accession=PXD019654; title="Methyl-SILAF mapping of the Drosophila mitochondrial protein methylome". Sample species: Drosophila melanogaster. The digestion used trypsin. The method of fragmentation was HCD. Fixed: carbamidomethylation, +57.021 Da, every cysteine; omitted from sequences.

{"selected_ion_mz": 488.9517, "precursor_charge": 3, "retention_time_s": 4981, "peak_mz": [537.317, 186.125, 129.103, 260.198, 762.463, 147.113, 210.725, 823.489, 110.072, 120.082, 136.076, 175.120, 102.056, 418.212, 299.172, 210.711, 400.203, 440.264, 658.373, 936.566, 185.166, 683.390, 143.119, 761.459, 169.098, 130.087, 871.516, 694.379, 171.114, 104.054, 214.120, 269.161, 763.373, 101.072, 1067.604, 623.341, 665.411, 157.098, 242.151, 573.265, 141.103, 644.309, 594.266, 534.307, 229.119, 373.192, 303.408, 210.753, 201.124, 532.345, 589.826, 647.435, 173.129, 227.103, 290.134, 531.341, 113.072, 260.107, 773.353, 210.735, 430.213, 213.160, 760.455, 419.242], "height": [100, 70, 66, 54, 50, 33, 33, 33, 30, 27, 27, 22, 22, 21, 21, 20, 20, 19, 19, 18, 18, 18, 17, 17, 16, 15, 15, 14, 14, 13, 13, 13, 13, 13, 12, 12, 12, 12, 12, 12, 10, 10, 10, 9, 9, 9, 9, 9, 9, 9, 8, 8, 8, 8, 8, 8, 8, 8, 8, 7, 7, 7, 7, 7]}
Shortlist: {"VGLQMLGTKPPPAR": "near certain, 99%"}
Modified residues: none
Chemical formula: C65H113N19O17S
Calculated monoisotopic mass: 1463.8283 Da
Intensity explained: 34%
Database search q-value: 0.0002
Protein match: Aminomethyltransferase (Gcst, Q5BII9)
Residues: 323-336
Taxon: Drosophila melanogaster
Peak identities:
* 101.072 = imm Q
* 104.054 = imm M
* 129.103 = a(2)
* 157.098 = b(2)
* 175.120 = y(1)
* 269.161 = y(5)++
* 299.172 = internal GLQ
* 373.192 = internal LQM
* 430.213 = internal GLQM
* 440.264 = y(4)
* 534.307 = y(10)++
* 537.317 = y(5)
* 589.826 = y(11)-NH3++
* 665.411 = y(6)
* 683.390 = y(13)++
* 823.489 = y(8)
* 936.566 = y(9)
* 1067.604 = y(10)